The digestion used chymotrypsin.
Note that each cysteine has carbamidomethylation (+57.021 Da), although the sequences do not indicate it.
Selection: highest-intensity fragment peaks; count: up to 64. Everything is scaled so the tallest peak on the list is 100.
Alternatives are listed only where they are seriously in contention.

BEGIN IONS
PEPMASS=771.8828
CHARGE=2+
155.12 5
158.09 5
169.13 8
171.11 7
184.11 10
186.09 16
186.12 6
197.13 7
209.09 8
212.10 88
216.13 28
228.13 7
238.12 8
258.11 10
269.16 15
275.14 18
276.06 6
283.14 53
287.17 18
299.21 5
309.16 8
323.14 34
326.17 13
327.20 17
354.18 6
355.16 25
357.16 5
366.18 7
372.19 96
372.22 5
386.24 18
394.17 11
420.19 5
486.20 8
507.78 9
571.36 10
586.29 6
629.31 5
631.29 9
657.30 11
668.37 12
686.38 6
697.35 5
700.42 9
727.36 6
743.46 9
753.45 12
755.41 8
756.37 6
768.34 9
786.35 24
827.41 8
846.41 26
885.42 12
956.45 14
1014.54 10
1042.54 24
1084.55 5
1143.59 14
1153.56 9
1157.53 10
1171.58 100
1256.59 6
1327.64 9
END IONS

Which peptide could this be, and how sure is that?
SKAVGKDCPVEPNAA
Reliability: 99%

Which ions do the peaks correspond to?
158.09: internal-NA-CO, 169.13: internal-PV-CO, 171.11: internal-AV, 184.11: internal-PN-CO, 186.09: internal-NA, 186.12: internal-GK, 197.13: internal-PV, 212.10: internal-PN, 216.13: b2, 228.13: internal-AVG, 258.11: y3-NH3, 269.16: b3-H2O, 275.14: y3, 276.06: internal-DC, 283.14: internal-PNA, 287.17: b3, 299.21: internal-KAV, 326.17: internal-PVE, 354.18: y4-H2O, 355.16: y4-NH3, 357.16: internal-CPV, 372.19: y4, 386.24: b4, 486.20: internal-CPVE, 571.36: b6, 586.29: b11(2+), 668.37: b7-H2O, 686.38: b7, 697.35: y7, 727.36: b14(2+), 846.41: b8, 1014.54: a10, 1042.54: b10, 1143.59: a11, 1153.56: b11-H2O, 1157.53: y11, 1171.58: b11, 1256.59: y12, 1327.64: y13

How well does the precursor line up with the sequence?
Expected m/z 771.8827; deviation +0.2 ppm.

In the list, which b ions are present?
b2, b3, b4, b6, b7, b8, b10, b11 and b14.

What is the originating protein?
Glutamate dehydrogenase (gdh-1, Q23621), residues 456 to 470.